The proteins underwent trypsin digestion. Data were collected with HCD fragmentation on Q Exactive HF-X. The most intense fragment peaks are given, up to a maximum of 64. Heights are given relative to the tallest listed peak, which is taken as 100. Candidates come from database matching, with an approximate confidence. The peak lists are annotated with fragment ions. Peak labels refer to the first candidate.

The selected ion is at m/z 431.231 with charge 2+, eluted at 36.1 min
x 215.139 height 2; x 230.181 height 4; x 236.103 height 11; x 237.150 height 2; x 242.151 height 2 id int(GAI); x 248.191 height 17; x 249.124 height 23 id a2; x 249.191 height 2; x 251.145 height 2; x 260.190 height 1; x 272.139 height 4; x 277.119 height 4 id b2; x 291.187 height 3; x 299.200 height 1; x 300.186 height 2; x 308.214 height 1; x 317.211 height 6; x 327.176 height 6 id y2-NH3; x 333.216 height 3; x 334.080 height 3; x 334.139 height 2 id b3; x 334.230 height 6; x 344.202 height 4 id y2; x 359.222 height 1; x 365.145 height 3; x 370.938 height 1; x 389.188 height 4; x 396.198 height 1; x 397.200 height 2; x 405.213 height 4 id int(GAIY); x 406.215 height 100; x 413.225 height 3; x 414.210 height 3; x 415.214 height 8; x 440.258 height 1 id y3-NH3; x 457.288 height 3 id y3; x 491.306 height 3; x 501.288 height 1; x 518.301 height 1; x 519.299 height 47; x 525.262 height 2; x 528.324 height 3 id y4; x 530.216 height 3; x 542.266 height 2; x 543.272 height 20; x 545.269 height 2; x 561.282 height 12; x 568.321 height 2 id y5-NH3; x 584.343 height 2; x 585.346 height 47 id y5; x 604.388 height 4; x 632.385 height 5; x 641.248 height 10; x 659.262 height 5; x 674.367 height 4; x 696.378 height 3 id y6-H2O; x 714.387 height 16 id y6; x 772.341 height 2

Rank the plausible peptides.
FEGAIYR(+6)
Estimated probability: 99%

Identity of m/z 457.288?
Identity of m/z 457.288: y3 - the last 3 residues (IYR), charge 1+.

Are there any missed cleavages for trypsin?
No.